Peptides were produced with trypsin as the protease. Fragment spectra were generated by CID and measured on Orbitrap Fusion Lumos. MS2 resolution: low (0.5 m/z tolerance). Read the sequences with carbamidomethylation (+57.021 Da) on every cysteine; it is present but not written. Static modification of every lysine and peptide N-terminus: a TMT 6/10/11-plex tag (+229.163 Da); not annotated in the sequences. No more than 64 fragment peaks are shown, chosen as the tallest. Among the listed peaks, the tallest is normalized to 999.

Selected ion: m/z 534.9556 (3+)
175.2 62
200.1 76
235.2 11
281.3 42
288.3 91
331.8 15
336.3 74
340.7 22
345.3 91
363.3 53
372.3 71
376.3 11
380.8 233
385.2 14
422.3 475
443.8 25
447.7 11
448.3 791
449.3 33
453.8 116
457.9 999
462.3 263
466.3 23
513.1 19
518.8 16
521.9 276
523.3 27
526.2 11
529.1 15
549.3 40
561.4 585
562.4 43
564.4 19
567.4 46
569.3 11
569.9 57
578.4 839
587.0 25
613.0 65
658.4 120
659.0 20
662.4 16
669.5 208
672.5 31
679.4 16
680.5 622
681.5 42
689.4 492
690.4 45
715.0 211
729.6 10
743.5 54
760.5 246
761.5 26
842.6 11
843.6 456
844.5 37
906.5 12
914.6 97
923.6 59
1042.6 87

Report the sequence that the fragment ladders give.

Converting the precursor at m/z 534.9556 (3+) to neutral mass gives 1601.845 Da.

y ions, from the C-terminus, starting at water plus a proton (19.018):
y1 175.2: +156.2 = R
y2 288.3: +113.1 = L/I
y3 448.3: +160.0 = C(+57.02)
y4 561.4: +113.1 = L/I
y5 689.4: +128.0 = Q
y6 760.5: +71.1 = A
y7 923.6: +163.1 = Y
Last y -> MH+ (whole peptide): 679.3 = a gap that this step does not resolve

b series, read from the N-terminus, starting from a proton (1.007):
b 567.4: +566.4 = a gap that this step does not resolve
b 680.5: +113.1 = L/I
b 843.6: +163.1 = Y
b 914.6: +71.0 = A
b 1042.6: +128.0 = Q

Reading, N- to C-terminus: (566.4 Da)LYAQLCLR (unresolved stretches are given as masses). L is written for L/I.

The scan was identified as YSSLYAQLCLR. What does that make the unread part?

The gap of 566.4 is (tmt)-YSS, calculated 566.290.
The whole peptide comes to 1601.844 Da, against 1601.845 measured.

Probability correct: 99%
Peaks accounted for:
457.9	b6++
578.4	b8++
448.3	y3
680.5	b4
561.4	y4
689.4	y5
422.3	b5++
843.6	b5
521.9	b7++
462.3	y7++ or b2-H2O
760.5	y6
380.8	y6++
715.0	b10++
658.4	b9++
914.6	b6
288.3	y2
345.3	y5++
1042.6	b7
175.2	y1
923.6	y7
743.5	y6-NH3
567.4	b3
690.4	y5 13C
681.5	b4 13C
281.3	y4++
549.3	b3-H2O
844.5	b5 13C
449.3	y3 13C
672.5	y5-NH3
761.5	y6 13C